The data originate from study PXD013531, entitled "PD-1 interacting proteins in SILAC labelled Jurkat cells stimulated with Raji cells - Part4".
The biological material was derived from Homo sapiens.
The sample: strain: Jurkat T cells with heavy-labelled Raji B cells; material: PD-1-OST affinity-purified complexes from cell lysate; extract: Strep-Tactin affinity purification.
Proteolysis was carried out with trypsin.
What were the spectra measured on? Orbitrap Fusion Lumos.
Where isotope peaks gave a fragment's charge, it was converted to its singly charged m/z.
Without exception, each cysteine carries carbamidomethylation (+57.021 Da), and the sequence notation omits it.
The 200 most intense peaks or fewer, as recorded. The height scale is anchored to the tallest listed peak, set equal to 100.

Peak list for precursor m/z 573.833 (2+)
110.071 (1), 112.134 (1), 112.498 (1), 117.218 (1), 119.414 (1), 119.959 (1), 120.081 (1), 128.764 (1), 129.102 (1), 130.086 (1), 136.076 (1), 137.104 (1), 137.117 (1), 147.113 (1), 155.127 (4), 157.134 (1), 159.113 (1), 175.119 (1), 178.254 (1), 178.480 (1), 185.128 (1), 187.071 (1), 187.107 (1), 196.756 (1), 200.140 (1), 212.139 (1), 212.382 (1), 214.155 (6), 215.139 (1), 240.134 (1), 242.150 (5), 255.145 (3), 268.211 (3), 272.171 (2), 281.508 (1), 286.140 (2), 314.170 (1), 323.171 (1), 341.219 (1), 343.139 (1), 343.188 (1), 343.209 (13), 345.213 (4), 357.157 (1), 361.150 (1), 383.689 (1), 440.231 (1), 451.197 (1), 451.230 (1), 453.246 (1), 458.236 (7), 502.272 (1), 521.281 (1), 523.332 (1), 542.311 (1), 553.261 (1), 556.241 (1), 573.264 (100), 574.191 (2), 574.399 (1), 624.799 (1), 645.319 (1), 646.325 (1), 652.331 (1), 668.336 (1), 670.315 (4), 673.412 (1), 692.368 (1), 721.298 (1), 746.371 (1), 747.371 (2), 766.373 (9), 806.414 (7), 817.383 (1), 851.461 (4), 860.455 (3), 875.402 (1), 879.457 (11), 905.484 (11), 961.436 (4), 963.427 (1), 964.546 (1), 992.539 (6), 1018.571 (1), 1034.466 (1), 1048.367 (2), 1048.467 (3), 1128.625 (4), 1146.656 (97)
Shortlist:
- R(+10.01)EQEVNILK(+8.01)	very high
PTMs: a heavy SILAC label on R1 and a heavy SILAC label on K9; Backbone bonds with an ion: 5 of 8; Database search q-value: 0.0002; Protein: Myosin-9 (MYH9, P35579); Stretches of unproven order: R1-E4
Interpreted peaks: 137.117 y1-H2O, 155.127 y1, 268.211 y2, 383.689 b6(2+), 440.231 b7(2+), 553.261 b4, 652.331 b5, 766.373 b6, 851.461 a7, 879.457 b7, 964.546 a8, 992.539 b8, 1146.656 prec